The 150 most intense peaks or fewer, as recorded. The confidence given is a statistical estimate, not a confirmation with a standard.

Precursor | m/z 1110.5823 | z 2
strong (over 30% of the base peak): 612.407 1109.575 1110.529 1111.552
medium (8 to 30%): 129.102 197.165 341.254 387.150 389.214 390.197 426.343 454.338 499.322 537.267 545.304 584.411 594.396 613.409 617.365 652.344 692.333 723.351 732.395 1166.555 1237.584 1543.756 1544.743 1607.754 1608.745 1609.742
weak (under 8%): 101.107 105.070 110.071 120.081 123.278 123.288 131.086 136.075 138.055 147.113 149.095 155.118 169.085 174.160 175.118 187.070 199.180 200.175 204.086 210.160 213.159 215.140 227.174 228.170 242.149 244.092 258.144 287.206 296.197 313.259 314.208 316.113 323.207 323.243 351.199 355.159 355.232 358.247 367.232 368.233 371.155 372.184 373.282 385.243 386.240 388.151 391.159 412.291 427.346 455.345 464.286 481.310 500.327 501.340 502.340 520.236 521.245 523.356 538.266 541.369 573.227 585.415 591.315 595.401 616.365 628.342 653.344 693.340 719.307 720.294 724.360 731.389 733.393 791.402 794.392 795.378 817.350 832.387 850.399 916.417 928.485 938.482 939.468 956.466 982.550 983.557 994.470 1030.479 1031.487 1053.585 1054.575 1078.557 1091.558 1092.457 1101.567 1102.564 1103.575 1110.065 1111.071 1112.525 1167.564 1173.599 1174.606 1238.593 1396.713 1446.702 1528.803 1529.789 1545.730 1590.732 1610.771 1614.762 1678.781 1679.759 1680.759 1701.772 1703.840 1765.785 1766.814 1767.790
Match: KVIISAPSADAPMFVM[+15.9949]GVNQK picked at isotope +1 - 95%
Mods: oxidation on M16
Bonds covered: 13 of 20
Precursor neutral mass: 2219.150 Da (M+1 peak)
Order not shown by the fragments: K1-V2, P7-D10, P12-M13, G17-V18, N19-Q20
Peak identities:
101.107	a1
120.081	immonium F
129.102	y1-H2O
147.113	y1
200.175	a2
210.160	b2-H2O
228.170	b2
258.144	y2-NH3
296.197	int(IIS-H2O)
313.259	a3
314.208	int(IIS)
323.243	b3-H2O
341.254	b3
355.159	int(ADAP)
371.155	int(PSAD)
372.184	y3-NH3
385.243	int(IISA)
389.214	y3
426.343	a4
427.346	a4 iso1
454.338	b4
455.345	b4 iso1
523.356	b5-H2O
541.369	b5
545.304	y5
584.411	a6
585.415	a6 iso1
594.396	b6-H2O
595.401	b6-H2O iso1
612.407	b6
613.409	b6 iso1
628.342	y6-CH4SO
692.333	y6
693.340	y6 iso1
791.402	y7
795.378	y15-H2O(2+)
938.482	y8
982.550	b10
983.557	b10 iso1
1053.585	b11
1101.567	prec-NH3(2+)
1102.564	y10-CH4SO
1103.575	y10-CH4SO iso1
1166.555	y10
1167.564	y10 iso1
1173.599	y11-CH4SO
1174.606	y11-CH4SO iso1
1237.584	y11
1238.593	y11 iso1
1446.702	y14-CH4SO
1543.756	y15-CH4SO
1590.732	y15-NH3
1607.754	y15
1608.745	y15 iso1
1609.742	y15 iso2
1678.781	y16

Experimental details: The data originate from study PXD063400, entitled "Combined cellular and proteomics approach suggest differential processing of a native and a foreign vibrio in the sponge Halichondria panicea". Organism: Halichondria panicea. Conditions of this sample: material: dissociated sponge cells. The peptides result from digestion with trypsin. These are HCD spectra acquired on Q Exactive Plus.